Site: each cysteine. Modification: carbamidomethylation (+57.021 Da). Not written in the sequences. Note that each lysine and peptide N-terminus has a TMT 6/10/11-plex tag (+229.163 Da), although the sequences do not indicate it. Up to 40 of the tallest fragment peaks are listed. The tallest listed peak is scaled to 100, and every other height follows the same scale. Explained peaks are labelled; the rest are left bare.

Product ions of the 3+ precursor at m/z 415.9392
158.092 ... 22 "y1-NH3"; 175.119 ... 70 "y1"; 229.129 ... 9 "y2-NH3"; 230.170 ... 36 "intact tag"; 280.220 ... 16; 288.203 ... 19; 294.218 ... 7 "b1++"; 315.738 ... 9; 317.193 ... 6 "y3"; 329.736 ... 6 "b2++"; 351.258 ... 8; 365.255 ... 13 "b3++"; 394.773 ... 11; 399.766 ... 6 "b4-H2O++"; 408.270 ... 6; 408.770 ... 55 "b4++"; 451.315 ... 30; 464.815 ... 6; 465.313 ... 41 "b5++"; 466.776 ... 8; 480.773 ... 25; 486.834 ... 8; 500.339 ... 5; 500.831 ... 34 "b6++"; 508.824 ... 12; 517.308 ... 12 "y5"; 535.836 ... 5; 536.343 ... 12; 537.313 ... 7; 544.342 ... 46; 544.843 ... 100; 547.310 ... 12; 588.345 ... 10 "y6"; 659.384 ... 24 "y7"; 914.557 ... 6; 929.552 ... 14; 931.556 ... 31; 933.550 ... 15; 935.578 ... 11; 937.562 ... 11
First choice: KAASLAAR
Reliability: very high, 99%
Competing matches: none found
Mass error: -1.0 ppm | Intensity explained: 45% | Bonds covered: 7 of 7 | Measured neutral mass: 1244.796 Da | Residues the ladder does not order: none

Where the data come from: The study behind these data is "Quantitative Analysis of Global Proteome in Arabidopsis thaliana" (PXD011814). The sample was prepared from Arabidopsis thaliana. Recorded for this sample: material: seedling. The digest was prepared with trypsin. How were the spectra acquired? On Q Exactive, using HCD.